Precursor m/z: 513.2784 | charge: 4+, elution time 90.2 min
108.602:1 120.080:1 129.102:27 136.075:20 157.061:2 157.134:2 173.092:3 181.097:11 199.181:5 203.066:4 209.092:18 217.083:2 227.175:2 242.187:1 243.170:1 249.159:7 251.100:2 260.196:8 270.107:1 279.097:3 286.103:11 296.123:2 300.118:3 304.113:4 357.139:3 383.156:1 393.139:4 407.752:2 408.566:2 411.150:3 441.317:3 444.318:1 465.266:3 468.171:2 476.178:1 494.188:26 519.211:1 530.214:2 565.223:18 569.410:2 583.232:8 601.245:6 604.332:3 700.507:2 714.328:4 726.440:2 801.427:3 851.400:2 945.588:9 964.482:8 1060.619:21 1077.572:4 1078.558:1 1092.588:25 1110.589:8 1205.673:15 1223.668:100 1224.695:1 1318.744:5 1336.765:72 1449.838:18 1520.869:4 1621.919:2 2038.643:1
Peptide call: EPSDTALLYDNMKKALKL [0.99]
Modified residues: none
Monoisotopic mass: 2049.0816 Da
Share of listed intensity explained: 69%
Backbone bonds with an ion: 10 of 17
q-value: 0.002
Protein match: Anterior gradient protein 2 homolog (Agr2, O88312)
Position in protein: 153-170
Species: Mus musculus
Observed mass: 2049.084 Da
Order not shown by the fragments: E1-D4, N11-M12, A15-L16, K17-L18
Explained peaks:
y2 260.196
y4 444.318
y6 700.507
y8 945.588
y9 1060.619
y10 1223.668
y10+++ 408.566
y11 1336.765
y12 1449.838
y13 1520.869
y14 1621.919
b5 530.214
b6 601.245
b7 714.328
y2-H2O 242.187
y2-NH3 243.170
y10-H2O 1205.673
y11-H2O 1318.744
b2-H2O 209.092
b3-H2O 296.123
b4-H2O 411.150
b6-H2O 583.232
TA internal 173.092
LL-CO internal 199.181
SD internal 203.066
DT internal 217.083
LL internal 227.175
YD-CO internal 251.100
YD internal 279.097
SDT-H2O internal 286.103
PSD internal 300.118
SDT internal 304.113
YDN internal 393.139
KKAL internal 441.317
imm Y 136.075

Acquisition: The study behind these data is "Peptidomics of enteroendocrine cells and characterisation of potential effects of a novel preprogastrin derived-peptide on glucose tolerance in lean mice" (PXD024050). Sample organism: Mus musculus. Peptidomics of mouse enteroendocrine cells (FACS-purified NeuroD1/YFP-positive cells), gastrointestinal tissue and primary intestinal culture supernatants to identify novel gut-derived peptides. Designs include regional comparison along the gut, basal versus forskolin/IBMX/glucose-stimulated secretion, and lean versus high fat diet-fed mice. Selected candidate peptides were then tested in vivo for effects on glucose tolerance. No protease was added before measurement. Analysis was carried out on Q Exactive.